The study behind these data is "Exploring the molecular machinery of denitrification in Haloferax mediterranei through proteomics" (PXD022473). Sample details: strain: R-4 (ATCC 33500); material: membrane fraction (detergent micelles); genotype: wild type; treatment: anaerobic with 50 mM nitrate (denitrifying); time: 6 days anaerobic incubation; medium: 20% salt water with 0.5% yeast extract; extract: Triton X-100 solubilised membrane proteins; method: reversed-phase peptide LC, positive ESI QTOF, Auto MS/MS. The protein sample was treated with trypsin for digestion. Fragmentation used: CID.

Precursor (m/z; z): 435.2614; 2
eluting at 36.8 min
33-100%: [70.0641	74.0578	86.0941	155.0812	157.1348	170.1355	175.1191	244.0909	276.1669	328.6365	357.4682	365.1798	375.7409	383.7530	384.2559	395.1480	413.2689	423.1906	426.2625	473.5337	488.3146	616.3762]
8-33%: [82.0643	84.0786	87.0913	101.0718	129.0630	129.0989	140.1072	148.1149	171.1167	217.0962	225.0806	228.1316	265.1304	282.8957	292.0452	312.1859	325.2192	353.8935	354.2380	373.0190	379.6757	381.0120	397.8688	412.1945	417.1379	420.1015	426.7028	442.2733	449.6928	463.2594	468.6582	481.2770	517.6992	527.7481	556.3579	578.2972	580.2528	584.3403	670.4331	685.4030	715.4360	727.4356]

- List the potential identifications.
  GPVQVLTR
Conf.: strong

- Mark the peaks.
  70.0641 -> immonium P, 86.0941 -> immonium L/I, 101.0718 -> immonium Q, 155.0812 -> b2, 175.1191 -> y1, 276.1669 -> y2, 365.1798 -> b4-NH3, 426.2625 -> parent-H2O^2+, 463.2594 -> b5-H2O, 481.2770 -> b5, 488.3146 -> y4, 616.3762 -> y5, 715.4360 -> y6

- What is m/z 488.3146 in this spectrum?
  The peak at m/z 488.3146 is y4: the last 4 residues (VLTR), charge 1+.